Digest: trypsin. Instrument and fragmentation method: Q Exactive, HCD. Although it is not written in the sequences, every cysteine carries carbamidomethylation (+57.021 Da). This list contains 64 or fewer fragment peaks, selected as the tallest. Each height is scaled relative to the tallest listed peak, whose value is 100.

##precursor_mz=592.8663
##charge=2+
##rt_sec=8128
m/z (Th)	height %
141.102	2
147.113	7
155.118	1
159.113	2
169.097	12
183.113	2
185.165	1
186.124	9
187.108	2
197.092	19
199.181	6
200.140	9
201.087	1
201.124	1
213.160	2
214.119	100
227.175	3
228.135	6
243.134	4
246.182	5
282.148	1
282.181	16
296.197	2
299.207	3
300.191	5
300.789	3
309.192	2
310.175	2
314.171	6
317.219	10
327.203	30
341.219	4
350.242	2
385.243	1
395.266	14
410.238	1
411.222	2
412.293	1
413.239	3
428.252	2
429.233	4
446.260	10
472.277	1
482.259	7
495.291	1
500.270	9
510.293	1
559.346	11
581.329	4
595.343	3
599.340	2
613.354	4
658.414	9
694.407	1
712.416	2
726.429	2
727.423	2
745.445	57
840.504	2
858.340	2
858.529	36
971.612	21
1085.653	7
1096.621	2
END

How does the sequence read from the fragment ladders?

The precursor ion (m/z 592.8663, charge 2+) has a neutral mass of 1183.718 Da.

The y series goes from the C-terminus, and its starting value is water plus a proton (19.018):
y1 147.113: +128.095 = K
y2 246.182: +99.069 = V
y3 317.219: +71.037 = A
y4 446.260: +129.041 = E
y5 559.346: +113.086 = L/I
y6 658.414: +99.068 = V
y7 745.445: +87.031 = S
y8 858.529: +113.084 = L/I
y9 971.612: +113.083 = L/I
y10 1085.653: +114.041 = N
The gap from the last y ion to the whole peptide (MH+) is 99.07, which corresponds to V

b series, reading in from the N-terminus, initial value a proton (1.007):
b2 214.119: +213.112 = a gap that fits G + R, or N + V (order open)
b3 327.203: +113.084 = L/I

Record: peptide VNLLSVLEAVK, matched; mass 1183.718 Da, calculated. The masses do not tell L from I, so that choice is not read from the ladders.

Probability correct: 99%
Assigned peaks: 147.113 y1, 159.113 internal SV-CO, 169.097 internal SV-H2O, 183.113 internal LS-H2O, 185.165 internal VL-CO, 186.124 a2, 187.108 internal SV, 197.092 b2-NH3, 199.181 internal LL-CO, 200.140 internal NL-CO, 201.087 internal EA, 201.124 internal LS, 213.160 internal VL, 214.119 b2, 227.175 internal LL, 228.135 internal NL, 243.134 internal LE, 246.182 y2, 299.207 a3, 300.191 y3-NH3, 309.192 b3-H2O, 310.175 b3-NH3, 314.171 internal LEA, 317.219 y3, 327.203 b3, 341.219 internal NLL, 413.239 internal VLEA, 428.252 y4-H2O, 429.233 y4-NH3, 446.260 y4, 510.293 b5-NH3, 559.346 y5, 658.414 y6, 745.445 y7, 858.529 y8, 971.612 y9, 1085.653 y10